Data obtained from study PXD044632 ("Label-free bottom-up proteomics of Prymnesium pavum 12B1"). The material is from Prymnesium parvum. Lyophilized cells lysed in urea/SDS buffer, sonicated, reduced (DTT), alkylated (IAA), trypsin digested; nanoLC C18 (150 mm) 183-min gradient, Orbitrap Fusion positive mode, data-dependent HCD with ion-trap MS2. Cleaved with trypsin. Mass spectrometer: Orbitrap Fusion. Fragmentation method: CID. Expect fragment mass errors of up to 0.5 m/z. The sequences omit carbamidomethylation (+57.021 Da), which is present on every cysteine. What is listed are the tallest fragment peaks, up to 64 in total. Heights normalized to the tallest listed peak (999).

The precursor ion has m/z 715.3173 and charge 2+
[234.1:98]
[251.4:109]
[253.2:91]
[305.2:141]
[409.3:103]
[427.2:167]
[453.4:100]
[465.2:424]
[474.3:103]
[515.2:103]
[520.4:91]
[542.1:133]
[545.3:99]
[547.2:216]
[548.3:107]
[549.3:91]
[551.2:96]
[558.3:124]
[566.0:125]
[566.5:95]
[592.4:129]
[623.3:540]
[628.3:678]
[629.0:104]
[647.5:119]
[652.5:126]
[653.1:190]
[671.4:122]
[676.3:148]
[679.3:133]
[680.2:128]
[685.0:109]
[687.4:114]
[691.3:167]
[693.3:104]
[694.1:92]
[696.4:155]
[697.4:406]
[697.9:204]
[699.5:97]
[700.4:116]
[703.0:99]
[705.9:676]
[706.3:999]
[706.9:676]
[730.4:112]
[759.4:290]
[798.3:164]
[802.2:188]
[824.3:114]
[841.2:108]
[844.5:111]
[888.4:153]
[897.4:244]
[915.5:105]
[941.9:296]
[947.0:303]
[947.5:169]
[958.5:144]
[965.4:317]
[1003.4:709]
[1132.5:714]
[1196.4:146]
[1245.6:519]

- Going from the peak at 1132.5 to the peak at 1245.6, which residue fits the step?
  Taking the difference yields 113.1, in agreement with leucine or isoleucine (L/I), residue mass 113.1.

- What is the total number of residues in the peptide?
  It contains 12 residues.

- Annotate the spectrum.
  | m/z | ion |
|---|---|
| 234.1 | y2 |
| 305.2 | y3 |
| 465.2 | y4 |
| 628.3 | y5 |
| 759.4 | y6 |
| 888.4 | y7 |
| 1003.4 | y8 |
| 1132.5 | y9 |
| 1245.6 | y10 |
| 623.3 | y10(2+) |
| 427.2 | b4 |
| 671.4 | b6 |
| 802.2 | b7 |
| 965.4 | b8 |
| 1196.4 | b10 |
| 409.3 | b4-H2O |
| 947.5 | b8-H2O |
| 706.3 | parent-H2O(2+) |

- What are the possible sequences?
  {"ALLEDEMYCASK": 0.99}

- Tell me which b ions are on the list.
  b4, b6, b7, b8 and b10.

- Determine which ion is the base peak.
  At m/z 706.3: parent-H2O(2+), corresponding to the whole peptide after loss of water.